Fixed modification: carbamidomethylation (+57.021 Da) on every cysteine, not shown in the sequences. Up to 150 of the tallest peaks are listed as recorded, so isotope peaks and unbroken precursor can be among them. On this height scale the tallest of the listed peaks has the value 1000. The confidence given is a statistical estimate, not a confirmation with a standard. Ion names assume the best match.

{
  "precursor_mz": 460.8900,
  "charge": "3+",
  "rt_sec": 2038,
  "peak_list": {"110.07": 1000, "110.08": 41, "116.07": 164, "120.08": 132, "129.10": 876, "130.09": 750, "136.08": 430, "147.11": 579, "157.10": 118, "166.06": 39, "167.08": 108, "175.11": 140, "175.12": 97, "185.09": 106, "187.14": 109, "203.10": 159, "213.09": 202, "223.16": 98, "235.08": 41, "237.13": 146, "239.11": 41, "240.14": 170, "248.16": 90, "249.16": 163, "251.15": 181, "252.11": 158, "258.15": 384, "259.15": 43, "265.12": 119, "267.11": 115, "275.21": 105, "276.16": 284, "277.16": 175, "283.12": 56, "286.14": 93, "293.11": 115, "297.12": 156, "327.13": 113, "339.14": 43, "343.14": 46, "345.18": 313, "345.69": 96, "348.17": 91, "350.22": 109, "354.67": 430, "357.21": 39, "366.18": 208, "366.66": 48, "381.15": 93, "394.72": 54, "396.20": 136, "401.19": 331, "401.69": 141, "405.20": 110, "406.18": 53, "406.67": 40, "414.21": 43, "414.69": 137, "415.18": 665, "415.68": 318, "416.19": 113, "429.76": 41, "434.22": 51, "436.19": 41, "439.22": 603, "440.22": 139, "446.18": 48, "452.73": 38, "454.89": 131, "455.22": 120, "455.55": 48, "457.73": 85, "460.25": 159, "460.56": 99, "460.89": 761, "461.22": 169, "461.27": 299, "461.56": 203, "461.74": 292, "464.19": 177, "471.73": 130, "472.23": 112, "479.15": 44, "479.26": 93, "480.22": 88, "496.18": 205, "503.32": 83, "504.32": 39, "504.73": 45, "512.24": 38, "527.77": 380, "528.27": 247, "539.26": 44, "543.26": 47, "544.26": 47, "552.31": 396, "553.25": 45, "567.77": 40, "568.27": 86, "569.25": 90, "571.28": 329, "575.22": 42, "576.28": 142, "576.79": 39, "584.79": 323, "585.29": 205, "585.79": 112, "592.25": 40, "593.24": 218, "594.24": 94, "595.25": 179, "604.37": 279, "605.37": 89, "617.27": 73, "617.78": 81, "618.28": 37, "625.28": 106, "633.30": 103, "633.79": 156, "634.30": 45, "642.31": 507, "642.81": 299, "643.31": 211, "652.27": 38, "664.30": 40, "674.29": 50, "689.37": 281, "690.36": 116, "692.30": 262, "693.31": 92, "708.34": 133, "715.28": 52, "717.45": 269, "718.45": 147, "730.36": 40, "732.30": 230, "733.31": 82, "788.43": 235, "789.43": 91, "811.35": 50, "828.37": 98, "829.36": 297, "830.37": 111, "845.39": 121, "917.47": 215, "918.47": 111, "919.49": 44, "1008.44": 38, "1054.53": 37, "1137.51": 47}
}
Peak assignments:
m/z 147.11: y(1)
m/z 276.16: y(2)
m/z 439.22: y(3)
m/z 552.31: y(4)
m/z 689.37: y(5)
m/z 345.18: y(5)++
m/z 788.43: y(6)
m/z 394.72: y(6)++
m/z 917.47: y(7)
m/z 1054.53: y(8)
m/z 527.77: y(8)++
m/z 584.79: y(9)++
m/z 642.31: y(10)++
m/z 213.09: b(2)
m/z 327.13: b(3)
m/z 464.19: b(4)
m/z 593.24: b(5)
m/z 297.12: b(5)++
m/z 692.30: b(6)
m/z 829.36: b(7)
m/z 415.18: b(7)++
m/z 471.73: b(8)++
m/z 617.78: b(10)++
m/z 129.10: y(1)-H2O
m/z 130.09: y(1)-NH3
m/z 258.15: y(2)-H2O
m/z 576.28: y(9)-NH3++
m/z 633.30: y(10)-H2O++
m/z 633.79: y(10)-NH3++
m/z 446.18: b(4)-H2O
m/z 575.22: b(5)-H2O
m/z 674.29: b(6)-H2O
m/z 811.35: b(7)-H2O
m/z 406.18: b(7)-H2O++
m/z 406.67: b(7)-NH3++
m/z 185.09: a(2)
m/z 436.19: a(4)
m/z 664.30: a(6)
m/z 454.89: parent-H2O+++
m/z 460.89: parent+++
m/z 223.16: internal-HI-CO
m/z 237.13: internal-VH
m/z 239.11: internal-HE-CO
m/z 249.16: internal-IY-CO
m/z 251.15: internal-HI
m/z 252.11: internal-NH
m/z 265.12: internal-YE-CO
m/z 267.11: internal-HE
m/z 277.16: internal-IY
m/z 293.11: internal-YE
m/z 348.17: internal-HEV-H2O
m/z 350.22: internal-VHI
m/z 366.18: internal-HEV
m/z 381.15: internal-NHE
m/z 414.21: internal-HIY
m/z 479.26: internal-EVHI
m/z 496.18: internal-N(deam)NHE
m/z 543.26: internal-HIYE
m/z 110.07: H immonium
m/z 136.08: Y immonium
m/z 259.15: y(2)-H2O isotope
m/z 345.69: y(5)++ isotope
m/z 415.68: b(7)++ isotope
m/z 416.19: b(7)++ 2nd isotope
m/z 440.22: y(3) isotope
m/z 455.22: parent-H2O+++ isotope
m/z 455.55: parent-H2O+++ 2nd isotope
m/z 461.22: parent+++ isotope
m/z 461.56: parent+++ 2nd isotope
m/z 472.23: b(8)++ isotope
m/z 528.27: y(8)++ isotope
m/z 576.79: y(9)-NH3++ isotope
m/z 585.29: y(9)++ isotope
m/z 585.79: y(9)++ 2nd isotope
m/z 594.24: b(5) isotope
m/z 618.28: b(10)++ isotope
m/z 634.30: y(10)-NH3++ isotope
m/z 642.81: y(10)++ isotope
m/z 643.31: y(10)++ 2nd isotope
m/z 690.36: y(5) isotope
m/z 693.31: b(6) isotope
m/z 789.43: y(6) isotope
m/z 830.37: b(7) isotope
m/z 918.47: y(7) isotope
Assignment: PN(deam)NHEVHIYEK
Certainty: 98%
Molecular formula: C61H89N17O20
Monoisotopic mass: 1379.6470 Da
Explained intensity: 70%
Backbone bonds with an ion: 10 of 10
Species: Homo sapiens
Precursor neutral mass: 1379.648 Da

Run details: Species of origin: Homo sapiens. Ion dissociation was performed by HCD.